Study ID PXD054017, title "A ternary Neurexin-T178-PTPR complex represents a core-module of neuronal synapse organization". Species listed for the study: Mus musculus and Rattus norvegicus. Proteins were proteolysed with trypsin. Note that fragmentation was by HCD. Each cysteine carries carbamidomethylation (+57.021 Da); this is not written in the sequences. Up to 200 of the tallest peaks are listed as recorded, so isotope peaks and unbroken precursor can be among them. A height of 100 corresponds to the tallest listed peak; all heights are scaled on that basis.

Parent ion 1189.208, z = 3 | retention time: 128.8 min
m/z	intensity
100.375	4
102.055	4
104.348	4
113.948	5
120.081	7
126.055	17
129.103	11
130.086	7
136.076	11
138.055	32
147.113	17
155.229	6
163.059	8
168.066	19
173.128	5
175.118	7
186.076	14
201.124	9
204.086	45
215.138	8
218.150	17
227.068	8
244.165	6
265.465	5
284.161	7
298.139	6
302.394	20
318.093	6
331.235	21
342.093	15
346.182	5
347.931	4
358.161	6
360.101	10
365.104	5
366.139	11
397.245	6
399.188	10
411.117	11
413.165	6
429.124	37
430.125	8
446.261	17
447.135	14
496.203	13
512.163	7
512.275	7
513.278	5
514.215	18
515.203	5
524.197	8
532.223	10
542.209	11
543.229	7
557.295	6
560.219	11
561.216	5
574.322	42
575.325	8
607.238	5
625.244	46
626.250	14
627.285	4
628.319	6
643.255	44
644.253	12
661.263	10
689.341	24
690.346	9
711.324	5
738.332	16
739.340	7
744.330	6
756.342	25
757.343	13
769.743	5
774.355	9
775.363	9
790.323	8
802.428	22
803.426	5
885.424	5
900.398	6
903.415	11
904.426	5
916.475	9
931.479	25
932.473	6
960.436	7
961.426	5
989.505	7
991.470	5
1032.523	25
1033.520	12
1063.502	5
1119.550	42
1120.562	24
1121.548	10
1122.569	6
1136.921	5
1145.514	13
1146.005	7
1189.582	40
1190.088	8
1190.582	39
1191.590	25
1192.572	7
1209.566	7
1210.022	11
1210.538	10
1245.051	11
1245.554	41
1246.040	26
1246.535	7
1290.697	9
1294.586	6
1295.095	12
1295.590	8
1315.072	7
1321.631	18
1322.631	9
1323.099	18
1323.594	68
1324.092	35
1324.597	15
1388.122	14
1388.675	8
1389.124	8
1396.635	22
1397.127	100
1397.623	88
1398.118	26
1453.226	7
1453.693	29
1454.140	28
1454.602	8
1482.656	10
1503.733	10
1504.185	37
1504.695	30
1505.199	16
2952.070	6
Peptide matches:
#1 EDDSLTIFGVAERDQGSYTCMASTELDQDLAK | 99%
Mods: only the fixed ones | Formula: C148H233N39O59S2 | Calculated mass: 3564.5872 Da | Explained intensity: 38% | Backbone bonds with an ion: 19 of 31 | Measured neutral mass: 3564.602 Da
Annotation:
147.113: y1
218.150: y2
331.235: y3
446.261: y4
574.322: y5
689.341: y6
802.428: y7
931.479: y8
1032.523: y9
1119.550: y10
1321.631: y12
1245.051: y22²⁺
1294.586: y23²⁺
1323.099: y24²⁺
1396.635: y25²⁺
360.101: b3
447.135: b4
560.219: b5
661.263: b6
774.355: b7
129.103: y1-H2O
130.086: y1-NH3
201.124: y2-NH3
557.295: y5-NH3
1388.122: y25-NH3²⁺
227.068: b2-H2O
342.093: b3-H2O
429.124: b4-H2O
542.209: b5-H2O
643.255: b6-H2O
756.342: b7-H2O
903.415: b8-H2O
960.436: b9-H2O
102.055: a1
532.223: a5
215.138: int(LT)
318.093: int(DDS)
358.161: int(ELD)
120.081: Imm-F
136.076: Imm-Y
430.125: b4-H2O M+1
561.216: b5 M+1
575.325: y5 M+1
644.253: b6-H2O M+1
690.346: y6 M+1
757.343: b7-H2O M+1
803.426: y7 M+1
904.426: b8-H2O M+1
932.473: y8 M+1
961.426: b9-H2O M+1
1033.520: y9 M+1
1120.562: y10 M+1
1121.548: y10 M+2
1122.569: y10 M+3
1295.095: y23²⁺ M+1
1295.590: y23²⁺ M+2
1322.631: y12 M+1